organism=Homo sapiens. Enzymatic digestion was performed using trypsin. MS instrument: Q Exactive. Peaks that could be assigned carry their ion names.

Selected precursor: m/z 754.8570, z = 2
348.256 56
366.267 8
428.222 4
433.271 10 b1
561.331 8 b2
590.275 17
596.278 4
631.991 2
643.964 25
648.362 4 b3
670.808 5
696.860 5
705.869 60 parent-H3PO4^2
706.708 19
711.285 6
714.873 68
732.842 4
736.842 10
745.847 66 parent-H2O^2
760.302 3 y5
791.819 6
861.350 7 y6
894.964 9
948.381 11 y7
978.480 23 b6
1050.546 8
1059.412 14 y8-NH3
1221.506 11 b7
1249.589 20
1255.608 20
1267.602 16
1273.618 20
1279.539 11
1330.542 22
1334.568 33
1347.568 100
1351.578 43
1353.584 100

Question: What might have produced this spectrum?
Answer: [TMTpro]-QQSTNDY[Phospho]IR
Match confidence: confident, 99%
Close rivals: none